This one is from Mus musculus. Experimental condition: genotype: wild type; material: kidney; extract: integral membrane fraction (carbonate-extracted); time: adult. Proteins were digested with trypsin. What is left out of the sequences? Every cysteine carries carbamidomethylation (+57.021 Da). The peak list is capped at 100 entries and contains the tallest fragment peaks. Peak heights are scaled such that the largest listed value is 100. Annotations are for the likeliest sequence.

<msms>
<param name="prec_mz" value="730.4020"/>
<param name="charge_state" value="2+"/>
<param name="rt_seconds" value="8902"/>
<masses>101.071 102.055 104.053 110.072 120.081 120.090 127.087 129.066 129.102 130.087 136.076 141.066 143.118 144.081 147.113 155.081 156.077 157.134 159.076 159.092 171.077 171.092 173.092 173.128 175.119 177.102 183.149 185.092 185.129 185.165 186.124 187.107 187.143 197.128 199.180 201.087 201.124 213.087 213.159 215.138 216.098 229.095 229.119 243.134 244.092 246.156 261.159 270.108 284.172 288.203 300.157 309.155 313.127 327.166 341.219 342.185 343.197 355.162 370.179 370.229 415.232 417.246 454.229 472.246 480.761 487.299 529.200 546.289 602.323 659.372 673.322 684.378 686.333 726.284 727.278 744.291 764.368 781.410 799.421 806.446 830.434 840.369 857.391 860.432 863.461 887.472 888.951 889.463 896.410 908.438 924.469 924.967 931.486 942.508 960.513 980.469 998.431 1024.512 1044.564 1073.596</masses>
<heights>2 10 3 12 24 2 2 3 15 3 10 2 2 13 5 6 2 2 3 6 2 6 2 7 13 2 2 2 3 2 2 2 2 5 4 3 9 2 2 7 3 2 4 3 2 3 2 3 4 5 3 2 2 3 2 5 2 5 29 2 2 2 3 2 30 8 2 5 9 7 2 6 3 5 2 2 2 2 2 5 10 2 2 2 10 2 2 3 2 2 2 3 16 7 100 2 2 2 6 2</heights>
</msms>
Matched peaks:
175.119 y1 +R
288.203 y2 +L
417.246 y3 +E
546.289 y4 +E
659.372 y5 +L
806.446 y6 +F
863.461 y7 +G
960.513 y8 +P
480.761 y8^2
1073.596 y9 +L
942.508 y8-18
472.246 y8-17^2
415.232 internal LPGF
673.322 internal PGFLEE
102.055 imm. E
120.081 imm. F
Match: CLLLPGFLEELR, 99%
Precursor error: -0.7 ppm | Bonds covered: 9 of 11 | Protein match: Multidrug and toxin extrusion protein 1 (Slc47a1, Q8K0H1) | Location: 25-36